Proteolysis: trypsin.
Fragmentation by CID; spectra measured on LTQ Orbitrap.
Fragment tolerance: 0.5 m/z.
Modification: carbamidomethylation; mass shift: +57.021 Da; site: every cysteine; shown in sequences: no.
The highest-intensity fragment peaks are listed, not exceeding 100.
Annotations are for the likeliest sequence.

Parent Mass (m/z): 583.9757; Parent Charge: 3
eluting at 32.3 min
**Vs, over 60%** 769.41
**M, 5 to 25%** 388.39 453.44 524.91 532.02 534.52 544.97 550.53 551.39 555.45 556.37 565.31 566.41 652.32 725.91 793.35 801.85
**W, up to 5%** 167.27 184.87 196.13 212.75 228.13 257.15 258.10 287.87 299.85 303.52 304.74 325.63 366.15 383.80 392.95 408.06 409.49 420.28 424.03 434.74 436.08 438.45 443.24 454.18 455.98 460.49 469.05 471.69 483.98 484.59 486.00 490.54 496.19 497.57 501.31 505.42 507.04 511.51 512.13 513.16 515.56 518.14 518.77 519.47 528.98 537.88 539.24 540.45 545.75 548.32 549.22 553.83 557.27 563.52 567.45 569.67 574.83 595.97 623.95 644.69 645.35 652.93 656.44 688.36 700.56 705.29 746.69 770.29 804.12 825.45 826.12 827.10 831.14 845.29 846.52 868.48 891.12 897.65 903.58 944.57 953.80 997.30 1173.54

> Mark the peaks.
453.44 (y8^2), 652.32 (y12^2), 725.91 (y13^2 +M[+15.9949]), 769.41 (y14^2 +S), 826.12 (y15^2 +L), 551.39 (y15^3), 944.57 (b9), 566.41 (y10-H2O^2), 544.97 (y15-H2O^3), 793.35 (b15-H2O^2)

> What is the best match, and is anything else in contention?
VLSM[+15.9949]GPEDVKAFEALK
Confidence: secure, 99%
Next best: none close

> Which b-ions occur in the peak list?
b9.

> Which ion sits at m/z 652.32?
Peak at m/z 652.32, assigned y12^2: the last 12 residues (GPEDVKAFEALK), charge 2+.

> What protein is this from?
PTS system mannose-specific EIIAB component (C8U37_10881, A0A2T5IL11), residues 280 to 295.

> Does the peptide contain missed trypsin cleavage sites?
1: after K10.